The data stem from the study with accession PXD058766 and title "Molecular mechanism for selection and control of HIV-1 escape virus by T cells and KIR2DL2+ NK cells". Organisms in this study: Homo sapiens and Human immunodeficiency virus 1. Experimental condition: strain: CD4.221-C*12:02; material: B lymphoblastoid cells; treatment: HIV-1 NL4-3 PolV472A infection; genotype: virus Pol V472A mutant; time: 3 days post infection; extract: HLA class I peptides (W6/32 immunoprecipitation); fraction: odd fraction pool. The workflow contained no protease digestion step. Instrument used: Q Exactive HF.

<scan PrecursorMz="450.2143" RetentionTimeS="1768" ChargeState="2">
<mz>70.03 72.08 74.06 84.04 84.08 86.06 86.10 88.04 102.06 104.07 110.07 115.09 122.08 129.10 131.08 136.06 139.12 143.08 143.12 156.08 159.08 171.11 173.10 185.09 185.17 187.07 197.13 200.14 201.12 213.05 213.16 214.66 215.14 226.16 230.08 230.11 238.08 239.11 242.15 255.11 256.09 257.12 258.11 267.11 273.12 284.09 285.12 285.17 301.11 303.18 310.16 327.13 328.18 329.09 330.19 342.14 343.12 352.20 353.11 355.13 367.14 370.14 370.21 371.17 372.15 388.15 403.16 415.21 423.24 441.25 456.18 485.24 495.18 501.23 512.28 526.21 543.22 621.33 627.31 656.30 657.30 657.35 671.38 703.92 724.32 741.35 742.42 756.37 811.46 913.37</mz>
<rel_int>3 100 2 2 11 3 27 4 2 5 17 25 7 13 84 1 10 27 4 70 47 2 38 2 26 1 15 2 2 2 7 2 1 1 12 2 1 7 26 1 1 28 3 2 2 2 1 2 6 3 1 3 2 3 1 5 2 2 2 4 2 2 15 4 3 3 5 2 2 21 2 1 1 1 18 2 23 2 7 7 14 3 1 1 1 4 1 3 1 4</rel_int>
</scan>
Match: SANDAALTH (confidence 99%)
Modified residues: none
Monoisotopic mass: 898.4145 Da
Matched intensity: 54%
Bonds covered: 7 of 8
Source protein: Serine/threonine-protein phosphatase 6 regulatory subunit 1 (PPP6R1, Q9UPN7)
Protein positions: 367-375
Protein's organism: Homo sapiens
Neutral mass: 898.414 Da
Order not shown by the fragments: S1-A2
Peak identities: 156.08 y1; 257.12 y2; 370.21 y3; 441.25 y4; 512.28 y5; 627.31 y6; 741.35 y7; 159.08 b2; 273.12 b3; 388.15 b4; 239.11 y2-H2O; 352.20 y3-H2O; 423.24 y4-H2O; 724.32 y7-NH3; 255.11 b3-H2O; 256.09 b3-NH3; 370.14 b4-H2O; 131.08 a2; 115.09 int(AA-CO); 143.08 int(AA); 187.07 int(DA); 197.13 int(LT-H2O); 215.14 int(LT); 230.08 int(ND); 258.11 int(DAA); 301.11 int(AND); 372.15 int(ANDA); 74.06 imm. T; 86.10 imm. L/I; 88.04 imm. D; 110.07 imm. H